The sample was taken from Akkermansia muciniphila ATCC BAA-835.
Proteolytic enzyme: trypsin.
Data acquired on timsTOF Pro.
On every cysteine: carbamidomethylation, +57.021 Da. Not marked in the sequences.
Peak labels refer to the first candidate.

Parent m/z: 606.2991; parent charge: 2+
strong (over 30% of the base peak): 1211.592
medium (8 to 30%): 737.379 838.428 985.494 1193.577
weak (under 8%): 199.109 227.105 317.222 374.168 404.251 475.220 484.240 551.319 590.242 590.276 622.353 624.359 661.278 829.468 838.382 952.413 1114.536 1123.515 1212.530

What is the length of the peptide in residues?
The peptide is 11 residues long.

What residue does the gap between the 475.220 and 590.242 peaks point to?
A gap of 115.022 fits asparagine (N) with deamidation, residue mass 115.027.

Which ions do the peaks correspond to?
317.222 y3+ | 404.251 y4+ | 551.319 y5+ | 622.353 y6+ | 737.379 y7+ | 838.428 y8+ | 985.494 y9+ | 1114.536 y10+ | 227.105 b2+ | 374.168 b3+ | 475.220 b4+ | 590.242 b5+ | 661.278 b6+ | 952.413 b9+ | 484.240 y9-H2O++ | 199.109 a2+ | 1211.592 precursor+

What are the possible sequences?
PEFTN[Deamidated]AFSGLK
Probability: 0.99

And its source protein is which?
Rubrerythrin diiron-binding domain-containing protein (Amuc_2056, B2UP95), residues 11 to 21; number of other genes with the same peptide: 1.